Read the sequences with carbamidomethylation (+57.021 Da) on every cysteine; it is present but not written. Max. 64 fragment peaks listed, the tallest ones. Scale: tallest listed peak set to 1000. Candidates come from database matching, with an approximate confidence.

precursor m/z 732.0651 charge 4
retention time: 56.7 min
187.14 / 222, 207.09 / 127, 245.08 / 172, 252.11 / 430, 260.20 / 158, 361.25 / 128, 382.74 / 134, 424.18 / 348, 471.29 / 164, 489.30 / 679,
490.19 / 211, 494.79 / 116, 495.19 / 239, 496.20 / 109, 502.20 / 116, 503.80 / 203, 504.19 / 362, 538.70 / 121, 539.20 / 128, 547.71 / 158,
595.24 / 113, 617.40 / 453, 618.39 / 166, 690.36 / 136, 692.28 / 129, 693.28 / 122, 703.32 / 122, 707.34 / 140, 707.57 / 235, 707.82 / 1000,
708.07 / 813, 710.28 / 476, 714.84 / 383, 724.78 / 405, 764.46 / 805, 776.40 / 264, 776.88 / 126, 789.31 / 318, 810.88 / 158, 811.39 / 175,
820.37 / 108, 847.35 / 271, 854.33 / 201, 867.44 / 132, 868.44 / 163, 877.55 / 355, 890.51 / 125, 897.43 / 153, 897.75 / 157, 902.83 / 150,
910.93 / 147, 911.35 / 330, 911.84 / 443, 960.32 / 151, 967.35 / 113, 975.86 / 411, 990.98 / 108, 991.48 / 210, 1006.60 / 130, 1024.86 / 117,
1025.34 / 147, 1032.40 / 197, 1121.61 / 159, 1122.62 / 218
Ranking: {"HNQDSQHCSLS(+79.97)GDEEDELFKGATLK": "likely", "HNQDSQHCS(+79.97)LSGDEEDELFKGATLK": "unlikely"}
The site of the modification is ambiguous.
Taxon: Mus musculus
Peak labels for the first candidate:
mz,ion
764.46,y7+
489.30,y5+
710.28,b6+
617.40,y6+
911.84,b16-H3PO4++ M+1
252.11,b2+
975.86,b17-H3PO4++
724.78,b13-H3PO4++
504.19,b8++
877.55,y8+
424.18,b7++
911.35,b16-H3PO4++
789.31,b14-H3PO4++
847.35,b7+
495.19,b4+
707.57,precursor-H3PO4++++
503.80,y9++
1032.40,b18-H3PO4++
245.08,internal-DE
471.29,y5-H2O+
260.20,y2+
547.71,b9++
960.32,b16++
690.36,y12++
382.74,y7++
867.44,y16-H3PO4++
1006.60,y9+
692.28,b6-H2O+
539.20,b9-NH3++
361.25,y3+
538.70,b9-H2O++
1024.86,b17++
494.79,y9-H2O++
595.24,b10-H2O++

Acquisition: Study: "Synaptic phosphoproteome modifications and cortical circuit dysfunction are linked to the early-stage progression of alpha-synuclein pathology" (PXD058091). Source organism: Mus musculus. Sample conditions: strain: C57; material: sensorimotor cortex homogenate; treatment: alpha-synuclein preformed fibrils; time: 3 months post-injection; extract: phosphopeptide enrichment (PolyMAC). Proteolysis was carried out with trypsin. Setup: Orbitrap Fusion Lumos, HCD.